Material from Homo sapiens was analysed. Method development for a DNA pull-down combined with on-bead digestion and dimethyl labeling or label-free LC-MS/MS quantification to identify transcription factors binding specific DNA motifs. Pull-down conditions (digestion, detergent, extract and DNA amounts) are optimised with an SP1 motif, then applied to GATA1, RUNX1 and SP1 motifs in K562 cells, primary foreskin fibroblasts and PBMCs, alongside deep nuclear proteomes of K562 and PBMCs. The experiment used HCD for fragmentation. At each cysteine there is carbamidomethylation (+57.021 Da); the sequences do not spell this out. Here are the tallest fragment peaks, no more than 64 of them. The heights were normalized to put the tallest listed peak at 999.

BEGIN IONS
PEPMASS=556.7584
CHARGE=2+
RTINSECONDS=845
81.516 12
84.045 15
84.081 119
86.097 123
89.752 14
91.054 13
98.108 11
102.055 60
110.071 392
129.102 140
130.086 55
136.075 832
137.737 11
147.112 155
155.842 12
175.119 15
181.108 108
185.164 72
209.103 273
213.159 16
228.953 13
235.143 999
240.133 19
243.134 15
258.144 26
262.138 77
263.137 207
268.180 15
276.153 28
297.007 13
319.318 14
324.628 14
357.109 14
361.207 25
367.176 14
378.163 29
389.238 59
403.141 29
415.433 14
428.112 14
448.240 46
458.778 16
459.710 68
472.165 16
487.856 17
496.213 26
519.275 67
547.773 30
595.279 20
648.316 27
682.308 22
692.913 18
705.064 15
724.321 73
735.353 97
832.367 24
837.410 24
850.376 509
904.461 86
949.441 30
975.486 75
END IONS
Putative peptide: YVDSEASVDK
Certainty: confident, 99%
Molecular formula: C47H73N11O20 | Error: -1.0 ppm | Share of listed intensity explained: 67% | From protein: Delta-1-pyrroline-5-carboxylate synthase (ALDH18A1, P54886)
Peak annotations:
84.045 → E-H2O immonium
84.081 → K-NH3 immonium
102.055 → E immonium
129.102 → y1-H2O
130.086 → y1-NH3
136.075 → Y immonium
147.112 → y1
235.143 → a2
240.133 → int(ASV-H2O)
258.144 → int(ASV)
262.138 → y2
263.137 → b2
361.207 → y3
378.163 → b3
403.141 → int(DSEA)
448.240 → y4
519.275 → y5
648.316 → y6
735.353 → y7
832.367 → y8-H2O
850.376 → y8
949.441 → y9